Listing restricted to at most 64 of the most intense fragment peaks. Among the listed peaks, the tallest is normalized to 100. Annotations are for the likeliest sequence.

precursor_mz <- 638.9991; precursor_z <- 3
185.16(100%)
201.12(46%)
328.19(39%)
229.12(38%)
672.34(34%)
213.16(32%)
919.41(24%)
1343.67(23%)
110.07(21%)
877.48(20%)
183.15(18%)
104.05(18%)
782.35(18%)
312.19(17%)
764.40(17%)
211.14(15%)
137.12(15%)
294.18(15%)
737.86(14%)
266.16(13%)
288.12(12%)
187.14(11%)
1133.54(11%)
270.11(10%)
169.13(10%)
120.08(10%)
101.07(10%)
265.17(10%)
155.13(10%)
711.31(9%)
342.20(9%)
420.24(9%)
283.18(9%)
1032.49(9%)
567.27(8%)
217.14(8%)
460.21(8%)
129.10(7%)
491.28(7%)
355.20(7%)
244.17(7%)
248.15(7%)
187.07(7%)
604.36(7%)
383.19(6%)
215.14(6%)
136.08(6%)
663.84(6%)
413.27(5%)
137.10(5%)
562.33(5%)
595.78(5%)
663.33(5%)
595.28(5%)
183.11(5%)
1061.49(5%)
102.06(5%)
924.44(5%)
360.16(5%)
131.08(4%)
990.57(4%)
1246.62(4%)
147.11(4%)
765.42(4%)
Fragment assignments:
  101.07 imm. Q
  104.05 imm. M
  110.07 imm. H
  137.12 y1-H2O
  155.13 y1
  183.15 internal PL-CO
  185.16 a2
  187.14 internal LT-CO
  201.12 internal LD-CO
  211.14 internal PL
  213.16 b2
  215.14 internal LT
  229.12 internal LD
  265.17 y2-H2O
  266.16 y2-NH3
  283.18 y2
  294.18 internal PLT-H2O
  312.19 internal PLT
  328.19 b3
  342.20 internal LDI
  360.16 internal DIM
  420.24 y3
  460.21 y7 2+
  562.33 internal PLTLH
  567.27 y9 2+
  663.33 y11-H2O 2+
  663.84 y11-H2O 2+ 13C
  672.34 y11 2+
  711.31 y5
  737.86 y12 2+
  782.35 y6
  919.41 y7
  1032.49 y8
  1133.54 y9
  1246.62 y10
  1343.67 y11
Shortlist:
#1 VLDIMPLTLHAC(+57.02)MHQK(+8.01): 99%
Formula: C77[13C]6H139N21[15N]2O22S3
Calculated mass: 1913.9769 Da
Matched intensity: 76%
Cleavages seen: 13 of 15
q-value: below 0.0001
Taxon: Homo sapiens

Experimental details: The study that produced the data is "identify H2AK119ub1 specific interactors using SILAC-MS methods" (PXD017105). Sample: Homo sapiens. Sample conditions: strain: HEK293T; material: nuclear extract pull-down; extract: mononucleosome pull-down, in-gel digest; bait: H2AK119ub1 mononucleosome and unmodified H2A mononucleosome mixed. Digestion: trypsin. How were the spectra acquired? On Q Exactive, using HCD.